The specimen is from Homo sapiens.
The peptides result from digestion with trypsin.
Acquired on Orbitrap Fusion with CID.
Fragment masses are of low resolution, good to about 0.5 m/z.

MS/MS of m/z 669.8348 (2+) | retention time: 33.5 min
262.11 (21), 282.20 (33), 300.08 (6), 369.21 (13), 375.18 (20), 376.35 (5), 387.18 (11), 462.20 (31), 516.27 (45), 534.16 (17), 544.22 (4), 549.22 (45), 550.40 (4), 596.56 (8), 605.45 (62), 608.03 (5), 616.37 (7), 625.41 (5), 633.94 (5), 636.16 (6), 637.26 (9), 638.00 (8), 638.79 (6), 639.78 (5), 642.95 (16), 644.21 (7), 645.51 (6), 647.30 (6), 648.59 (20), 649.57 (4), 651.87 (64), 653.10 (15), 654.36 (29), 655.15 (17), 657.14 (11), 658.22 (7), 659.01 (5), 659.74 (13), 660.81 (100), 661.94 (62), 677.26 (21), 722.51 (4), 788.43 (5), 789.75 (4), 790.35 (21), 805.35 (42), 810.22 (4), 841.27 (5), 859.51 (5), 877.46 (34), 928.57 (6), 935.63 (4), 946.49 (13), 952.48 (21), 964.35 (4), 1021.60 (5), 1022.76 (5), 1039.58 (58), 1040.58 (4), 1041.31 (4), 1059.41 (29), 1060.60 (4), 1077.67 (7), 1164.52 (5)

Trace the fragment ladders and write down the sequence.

The 2+ precursor ion, m/z 669.8348, has neutral mass 1337.655 Da.

y series read C-terminus first; origin at water plus a proton (19.018):
y2 262.11: +243.09 = a gap (could be D + Q, or E + N, or G + W, or R + S, in either order)
y3 375.18: +113.07 = L/I
y4 462.20: +87.02 = S
y5 549.22: +87.02 = S
y6 677.26: +128.04 = Q
y7 805.35: +128.09 = Q
y8 952.48: +147.13 = F
y9 1039.58: +87.10 = S
Remaining mass between the last y ion and MH+: 299.08 = a gap (could be L/I + W, in either order)

b series, read from the N-terminus, beginning at a proton (1.007):
b2 300.08: +299.07 = a gap (could be L/I + W, in either order)
b3 387.18: +87.10 = S
b4 534.16: +146.98 = F
b6 790.35: +256.19 = possibly Q + Q
b7 877.46: +87.11 = S
b8 964.35: +86.89 = S
b10 1164.52: +200.17 = a gap (could be A + E, or L/I + S, or T + V, in either order)
Taking water and the last b ion from MH+ leaves 156.13 = R

Joining the ladders at b 1164.52 and y 262.11: 86.96 = S

The steps fix (299.07 Da)SFQQSSLSR, where a mass stands for residues that they leave open. L = Leu or Ile.

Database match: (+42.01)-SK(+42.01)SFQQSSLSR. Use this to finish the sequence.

299.07 Da is (+42.01)-SK(+42.01), whose residues add up to 299.148.
The peptide's calculated mass is 1337.658 Da.

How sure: 0.99
Explained peaks:
| m/z | ion |
|---|---|
| 262.11 | y2 |
| 300.08 | b2 |
| 369.21 | b3-18 |
| 375.18 | y3 |
| 376.35 | y3 isotope |
| 387.18 | b3 |
| 462.20 | y4 |
| 516.27 | b4-18 |
| 534.16 | b4 |
| 549.22 | y5 |
| 550.40 | y5 isotope |
| 605.45 | y10^2+ |
| 644.21 | b5-18 |
| 660.81 | p-18^2+ |
| 677.26 | y6 |
| 790.35 | b6 |
| 805.35 | y7 |
| 877.46 | b7 |
| 946.49 | b8-18 |
| 952.48 | y8 |
| 964.35 | b8 |
| 1021.60 | y9-18 |
| 1039.58 | y9 |
| 1040.58 | y9 isotope |
| 1059.41 | b9-18 |
| 1060.60 | b9-18 isotope |
| 1164.52 | b10 |